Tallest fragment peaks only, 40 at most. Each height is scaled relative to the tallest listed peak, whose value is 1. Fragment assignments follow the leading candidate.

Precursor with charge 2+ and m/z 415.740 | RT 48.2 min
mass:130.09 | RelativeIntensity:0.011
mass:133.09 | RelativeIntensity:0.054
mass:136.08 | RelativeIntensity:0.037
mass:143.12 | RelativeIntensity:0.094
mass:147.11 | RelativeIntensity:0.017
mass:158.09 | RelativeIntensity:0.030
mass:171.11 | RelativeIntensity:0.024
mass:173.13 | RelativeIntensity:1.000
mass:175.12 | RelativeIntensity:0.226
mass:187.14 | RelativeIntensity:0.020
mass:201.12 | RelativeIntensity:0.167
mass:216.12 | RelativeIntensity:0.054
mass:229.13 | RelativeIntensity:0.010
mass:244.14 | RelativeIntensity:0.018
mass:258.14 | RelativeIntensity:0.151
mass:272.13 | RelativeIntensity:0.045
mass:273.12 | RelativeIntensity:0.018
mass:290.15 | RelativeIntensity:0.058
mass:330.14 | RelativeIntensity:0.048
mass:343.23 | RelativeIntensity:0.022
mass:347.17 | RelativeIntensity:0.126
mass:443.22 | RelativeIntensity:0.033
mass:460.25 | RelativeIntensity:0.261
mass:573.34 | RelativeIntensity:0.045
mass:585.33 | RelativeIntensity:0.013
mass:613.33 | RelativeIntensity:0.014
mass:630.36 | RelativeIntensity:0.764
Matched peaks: {"a2+": 173.13, "y6+": 630.36, "y4+": 460.25, "y1+": 175.12, "b2+": 201.12, "y3+": 347.17, "int(VA-CO)": 143.12, "y2+": 290.15, "y3-NH3+": 330.14, "y2-H2O+": 272.13, "y4-NH3+": 443.22, "y1-NH3+": 158.09, "int(VA)": 171.11, "y2-NH3+": 273.12, "y6-NH3+": 613.33}
Top candidate: VTVAIGN(deam)R, 0.99
Formula: C35H63N11O12; Theoretical neutral mass: 829.4658 Da; Matched intensity: 87%

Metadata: Proteins were digested with trypsin. Instrument for these spectra: Q Exactive.